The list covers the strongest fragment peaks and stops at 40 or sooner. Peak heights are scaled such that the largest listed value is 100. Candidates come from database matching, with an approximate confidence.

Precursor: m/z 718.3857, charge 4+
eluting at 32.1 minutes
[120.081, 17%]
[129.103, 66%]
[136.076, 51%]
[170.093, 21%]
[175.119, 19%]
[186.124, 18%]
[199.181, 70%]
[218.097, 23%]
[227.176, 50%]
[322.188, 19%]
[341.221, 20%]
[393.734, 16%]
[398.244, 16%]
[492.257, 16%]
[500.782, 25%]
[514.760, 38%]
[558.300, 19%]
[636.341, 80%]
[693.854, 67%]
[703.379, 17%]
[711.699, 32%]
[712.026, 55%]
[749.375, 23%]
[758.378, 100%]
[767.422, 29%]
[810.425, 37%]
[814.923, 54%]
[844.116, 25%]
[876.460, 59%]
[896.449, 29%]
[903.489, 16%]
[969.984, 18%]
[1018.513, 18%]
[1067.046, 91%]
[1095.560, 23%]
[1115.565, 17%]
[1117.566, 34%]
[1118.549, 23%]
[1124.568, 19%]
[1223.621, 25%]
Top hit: ILNPAKTPPFYIEDGVDVDENVRLR (0.99)
Mods: none; Monoisotopic mass: 2869.4974 Da; Share of listed intensity explained: 63%; From protein: Aspartate--tRNA(Asp/Asn) ligase (aspS, A0A1M6IE55); Position in protein: 110-134; Order not fixed by the main ion series: P4-K6, G15-V16, V18-D19, E20-L24
Labelled peaks: imm. F at 120.081, imm. Y at 136.076, y_1+ at 175.119, a_2+ at 199.181, b_2+ at 227.176, b_3+ at 341.221, y_6++ at 393.734, int PAKT at 398.244, y_8++ at 500.782, y_9++ at 558.300, y_11++ at 636.341, y_12++ at 693.854, y_18+++ at 711.699, y_13-H2O++ at 749.375, y_13++ at 758.378, y_14++ at 814.923, y_22+++ at 844.116, y_15++ at 896.449, y_16++ at 969.984, y_17++ at 1018.513, y_18++ at 1067.046, y_19++ at 1117.566

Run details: The sample comes from Desulfofundulus sp. TPOSR. Sample conditions: strain: TPOSR (DSM 110707); genome: GCF_011393055.1; material: cells; treatment: lactate (20 mM) as electron donor; time: mid-exponential phase. Protein digestion was performed with trypsin. Spectra were acquired by HCD fragmentation; the instrument was Orbitrap Exploris 480.